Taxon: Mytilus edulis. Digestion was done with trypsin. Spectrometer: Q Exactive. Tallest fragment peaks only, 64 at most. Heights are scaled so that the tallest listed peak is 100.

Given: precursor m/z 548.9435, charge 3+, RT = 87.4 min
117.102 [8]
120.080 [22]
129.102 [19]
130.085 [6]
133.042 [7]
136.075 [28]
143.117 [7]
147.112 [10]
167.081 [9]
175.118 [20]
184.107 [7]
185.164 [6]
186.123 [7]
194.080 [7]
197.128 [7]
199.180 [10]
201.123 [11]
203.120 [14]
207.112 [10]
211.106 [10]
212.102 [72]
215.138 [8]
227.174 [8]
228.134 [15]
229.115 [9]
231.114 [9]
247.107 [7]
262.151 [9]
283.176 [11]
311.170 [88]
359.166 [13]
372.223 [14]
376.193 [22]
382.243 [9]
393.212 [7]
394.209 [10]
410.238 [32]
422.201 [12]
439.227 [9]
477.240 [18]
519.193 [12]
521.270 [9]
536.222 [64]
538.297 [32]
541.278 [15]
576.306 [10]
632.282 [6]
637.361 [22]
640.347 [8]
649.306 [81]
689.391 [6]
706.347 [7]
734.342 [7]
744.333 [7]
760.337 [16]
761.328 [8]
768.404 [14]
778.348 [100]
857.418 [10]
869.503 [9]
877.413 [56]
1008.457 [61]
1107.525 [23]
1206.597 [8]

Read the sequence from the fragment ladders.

Neutral precursor mass: 1643.809 Da, from m/z 548.9435 at charge 3+.

y fragments, read from the C-terminus, starting with one water and one proton (19.018):
y1 175.118: +156.100 = R
y2 262.151: +87.033 = S
y3 376.193: +114.042 = N
y4 536.222: +160.029 = C(+57.02)
y5 649.306: +113.084 = L/I
y6 778.348: +129.042 = E
y7 877.413: +99.065 = V
y8 1008.457: +131.044 = M
y9 1107.525: +99.068 = V
y10 1206.597: +99.072 = V
Intact peptide (MH+) less the final y ion: 438.22 = an open gap

Stepping through the b ions from the N-terminus, beginning from a proton (1.007):
b2 228.134: +227.127 = tentatively A + R, or L/I + N, or Q + V, order unknown
b4 439.227: +211.093 = tentatively N + P, order unknown
b5 538.297: +99.070 = V
b6 637.361: +99.064 = V
b7 768.404: +131.043 = M

Putting the steps together: <227.127><211.093>VVMVELC[+57.0215]NSR. This is not a full sequence. Each L may be isoleucine.

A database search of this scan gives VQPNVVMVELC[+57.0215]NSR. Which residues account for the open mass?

227.127: VQ, 227.127 by calculation
211.093: PN, 211.096 by calculation
Peptide mass: 1643.812 Da (calculated).

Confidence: 99%
Labelled peaks: Imm-C(cam) = 133.042; y1 = 175.118; internal PN-CO = 184.107; internal VE-CO = 201.123; internal VM-CO = 203.120; b2-NH3 = 211.106; internal PN = 212.102; b2 = 228.134; internal VE = 229.115; internal VM = 231.114; y2 = 262.151; internal PNV = 311.170; y3-NH3 = 359.166; y3 = 376.193; internal PNVV = 410.238; b4-NH3 = 422.201; b4 = 439.227; y4-NH3 = 519.193; b5-NH3 = 521.270; y4 = 536.222; b5 = 538.297; internal PNVVM = 541.278; y5-NH3 = 632.282; b6 = 637.361; internal PNVVMV = 640.347; y5 = 649.306; y6-H2O = 760.337; y6-NH3 = 761.328; b7 = 768.404; y6 = 778.348; y7 = 877.413; y8 = 1008.457; y9 = 1107.525; y10 = 1206.597